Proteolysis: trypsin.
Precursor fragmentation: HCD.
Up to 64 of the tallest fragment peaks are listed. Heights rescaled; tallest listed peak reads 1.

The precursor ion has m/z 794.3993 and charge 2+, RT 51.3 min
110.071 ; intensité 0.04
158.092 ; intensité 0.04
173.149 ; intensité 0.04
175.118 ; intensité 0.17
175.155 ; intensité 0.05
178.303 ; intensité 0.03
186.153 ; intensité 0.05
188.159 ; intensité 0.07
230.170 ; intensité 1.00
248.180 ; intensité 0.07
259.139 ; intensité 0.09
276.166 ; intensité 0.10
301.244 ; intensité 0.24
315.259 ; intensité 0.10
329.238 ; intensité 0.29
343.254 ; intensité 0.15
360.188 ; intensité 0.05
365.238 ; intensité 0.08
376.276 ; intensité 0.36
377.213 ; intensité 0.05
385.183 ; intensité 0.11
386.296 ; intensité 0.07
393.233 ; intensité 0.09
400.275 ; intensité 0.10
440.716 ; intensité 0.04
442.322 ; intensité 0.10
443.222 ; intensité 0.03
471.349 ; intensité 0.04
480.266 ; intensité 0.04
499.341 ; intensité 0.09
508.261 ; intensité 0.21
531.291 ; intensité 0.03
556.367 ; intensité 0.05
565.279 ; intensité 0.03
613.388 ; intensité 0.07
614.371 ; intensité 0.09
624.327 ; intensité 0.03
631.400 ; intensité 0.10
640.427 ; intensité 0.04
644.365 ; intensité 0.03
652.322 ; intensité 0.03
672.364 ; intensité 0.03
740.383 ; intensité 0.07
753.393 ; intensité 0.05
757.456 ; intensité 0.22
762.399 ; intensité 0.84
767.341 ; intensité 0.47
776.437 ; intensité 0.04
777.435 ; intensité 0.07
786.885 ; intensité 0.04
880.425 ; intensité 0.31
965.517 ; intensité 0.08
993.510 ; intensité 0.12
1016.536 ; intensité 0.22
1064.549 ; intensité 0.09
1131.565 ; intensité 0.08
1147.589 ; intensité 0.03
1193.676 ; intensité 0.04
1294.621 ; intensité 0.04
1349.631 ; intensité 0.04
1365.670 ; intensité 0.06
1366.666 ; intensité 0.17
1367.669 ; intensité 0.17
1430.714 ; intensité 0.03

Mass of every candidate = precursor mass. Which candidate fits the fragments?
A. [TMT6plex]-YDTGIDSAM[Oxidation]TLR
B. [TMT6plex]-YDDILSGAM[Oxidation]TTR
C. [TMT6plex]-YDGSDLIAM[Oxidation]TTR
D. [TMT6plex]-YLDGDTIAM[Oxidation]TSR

C, that is, [TMT6plex]-YDGSDLIAM[Oxidation]TTR.

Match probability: 99%
Fragment assignments: 158.092 [y1-NH3], 175.118 [y1], 230.170 [tag ion], 259.139 [y2-NH3], 276.166 [y2], 360.188 [y3-NH3], 365.238 [a1], 377.213 [y3], 393.233 [b1], 480.266 [a2], 508.261 [b2], 531.291 [y5-CH4SO], 565.279 [b3], 652.322 [b4], 757.456 [y7-CH4SO], 762.399 [precursor-CH4SO++], 767.341 [b5], 880.425 [b6], 965.517 [a7], 993.510 [b7], 1016.536 [y10-CH4SO], 1064.549 [b8], 1131.565 [y11-CH4SO], 1147.589 [b9-CH4SO], 1294.621 [b10-H2O]